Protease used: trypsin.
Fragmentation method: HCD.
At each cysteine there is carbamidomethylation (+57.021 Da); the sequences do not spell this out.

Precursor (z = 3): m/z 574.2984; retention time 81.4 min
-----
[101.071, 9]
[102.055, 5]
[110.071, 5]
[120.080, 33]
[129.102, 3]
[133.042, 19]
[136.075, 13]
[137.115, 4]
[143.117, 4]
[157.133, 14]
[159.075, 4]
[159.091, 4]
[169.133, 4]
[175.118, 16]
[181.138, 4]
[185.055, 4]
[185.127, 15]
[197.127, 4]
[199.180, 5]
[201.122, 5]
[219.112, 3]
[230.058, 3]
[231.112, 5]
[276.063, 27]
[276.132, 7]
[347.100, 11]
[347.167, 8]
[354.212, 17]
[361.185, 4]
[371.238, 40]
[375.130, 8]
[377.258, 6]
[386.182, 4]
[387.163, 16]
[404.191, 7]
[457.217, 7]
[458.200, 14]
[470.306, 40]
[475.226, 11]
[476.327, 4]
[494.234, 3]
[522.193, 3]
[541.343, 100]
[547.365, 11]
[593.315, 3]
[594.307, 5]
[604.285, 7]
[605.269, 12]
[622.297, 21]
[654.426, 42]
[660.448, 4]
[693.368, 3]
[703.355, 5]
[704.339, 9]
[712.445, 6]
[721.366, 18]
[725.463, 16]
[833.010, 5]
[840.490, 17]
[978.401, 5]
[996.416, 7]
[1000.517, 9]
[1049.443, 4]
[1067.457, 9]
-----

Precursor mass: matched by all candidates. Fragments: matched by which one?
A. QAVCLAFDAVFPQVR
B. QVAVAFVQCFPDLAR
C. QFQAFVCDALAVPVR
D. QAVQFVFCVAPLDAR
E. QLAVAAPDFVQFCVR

Answer C: QFQAFVCDALAVPVR. For the b and y ions, the match counts are 1 for A, 1 for B, 15 for C, 2 for D and 1 for E.

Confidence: very strong
Fragment annotation:
a1 101.071
immonium F 120.080
immonium C(cam) 133.042
int(AL-CO) 157.133
int(VP-CO) 169.133
y1 175.118
int(AL) 185.127
int(VP) 197.127
int(AF) 219.112
int(CD) 276.063
b2 276.132
int(CDA) 347.100
int(FQA) 347.167
y3-NH3 354.212
y3 371.238
int(VCD) 375.130
b3-H2O 386.182
b3-NH3 387.163
b3 404.191
b4-H2O 457.217
b4-NH3 458.200
y4 470.306
b4 475.226
int(FQAF) 494.234
y5 541.343
b5-H2O 604.285
b5-NH3 605.269
b5 622.297
y6 654.426
a6 693.368
b6-H2O 703.355
b6-NH3 704.339
b6 721.366
y7 725.463
y8 840.490
b8-H2O 978.401
b8 996.416
y9 1000.517
b9-H2O 1049.443
b9 1067.457